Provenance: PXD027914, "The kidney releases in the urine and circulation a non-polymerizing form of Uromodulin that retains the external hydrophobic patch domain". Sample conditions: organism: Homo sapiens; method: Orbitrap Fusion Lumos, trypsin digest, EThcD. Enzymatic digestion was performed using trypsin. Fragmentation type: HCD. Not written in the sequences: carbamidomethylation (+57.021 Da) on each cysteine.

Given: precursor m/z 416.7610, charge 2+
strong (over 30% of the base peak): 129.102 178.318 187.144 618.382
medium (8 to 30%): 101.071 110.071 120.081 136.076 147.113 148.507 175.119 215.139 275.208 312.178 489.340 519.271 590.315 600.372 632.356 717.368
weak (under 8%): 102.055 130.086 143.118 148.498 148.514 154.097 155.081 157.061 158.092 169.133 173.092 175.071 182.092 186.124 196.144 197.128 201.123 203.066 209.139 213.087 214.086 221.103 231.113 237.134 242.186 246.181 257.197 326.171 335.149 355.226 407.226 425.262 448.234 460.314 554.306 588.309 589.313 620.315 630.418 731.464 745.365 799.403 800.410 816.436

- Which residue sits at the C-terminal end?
  It is lysine (K).

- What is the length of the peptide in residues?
  Residues: 7.

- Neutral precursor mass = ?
  The expression (m/z − 1.00728) × 2 evaluates to 831.507 Da.

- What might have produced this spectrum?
  1. TIETIKK (98%)

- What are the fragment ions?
  147.113 y1, 275.208 y2, 489.340 y4, 618.382 y5, 731.464 y6, 215.139 b2, 129.102 y1-H2O, 130.086 y1-NH3, 257.197 y2-H2O, 600.372 y5-H2O, 197.128 b2-H2O, 326.171 b3-H2O, 187.144 a2, 102.055 imm(E)

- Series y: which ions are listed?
  y1, y2, y4, y5 and y6.